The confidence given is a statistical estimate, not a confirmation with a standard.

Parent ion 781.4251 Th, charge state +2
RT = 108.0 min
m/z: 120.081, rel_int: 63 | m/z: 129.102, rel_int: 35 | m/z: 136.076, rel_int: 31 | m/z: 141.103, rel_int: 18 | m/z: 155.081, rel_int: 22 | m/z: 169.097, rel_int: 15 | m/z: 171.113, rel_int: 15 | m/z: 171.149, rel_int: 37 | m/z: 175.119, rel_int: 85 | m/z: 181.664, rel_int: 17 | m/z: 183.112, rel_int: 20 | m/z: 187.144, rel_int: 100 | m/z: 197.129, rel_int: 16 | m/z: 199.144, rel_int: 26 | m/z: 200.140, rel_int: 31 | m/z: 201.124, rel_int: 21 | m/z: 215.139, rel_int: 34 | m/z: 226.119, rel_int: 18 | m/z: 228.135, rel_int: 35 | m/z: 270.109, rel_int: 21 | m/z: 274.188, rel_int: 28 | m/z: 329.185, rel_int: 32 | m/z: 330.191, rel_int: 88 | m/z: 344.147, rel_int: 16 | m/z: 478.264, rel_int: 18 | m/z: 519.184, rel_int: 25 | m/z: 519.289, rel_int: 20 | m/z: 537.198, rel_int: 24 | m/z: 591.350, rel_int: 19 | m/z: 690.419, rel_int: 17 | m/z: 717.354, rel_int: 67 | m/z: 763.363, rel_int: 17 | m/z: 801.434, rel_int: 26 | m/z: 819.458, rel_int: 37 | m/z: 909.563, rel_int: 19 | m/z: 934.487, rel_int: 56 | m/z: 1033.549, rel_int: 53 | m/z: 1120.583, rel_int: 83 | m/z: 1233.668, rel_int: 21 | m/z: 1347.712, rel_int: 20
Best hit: TLNLSVDEVLTTTR
How sure: 99%
Mods: none; Chemical formula: C66H116N18O25; Intensity explained: 53%; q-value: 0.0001; Source protein: Possible oxidoreductase (Rv3368c, O50397); Location: 2-15; Taxon: Mycobacterium tuberculosis; Neutral mass: 1560.836 Da; Residues the ladder does not order: T1-L2
Annotation: 187.14 a2; 175.12 y1; 1120.58 y10; 934.49 y8; 1033.55 y9; 819.46 y7; 228.14 LN internal; 215.14 b2; 329.19 b3; 200.14 LN-CO internal; 1233.67 y11; 201.12 LS internal; 183.11 LS-H2O internal; 1347.71 y12; 591.35 y5; 478.26 y4; 690.42 y6; 197.13 b2-H2O; 344.15 VDE internal

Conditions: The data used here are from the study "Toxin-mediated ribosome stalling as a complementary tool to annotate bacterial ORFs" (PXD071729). Species of origin: Mycobacterium tuberculosis H37Rv. Peptides were produced with trypsin as the protease. MS used: Orbitrap Eclipse.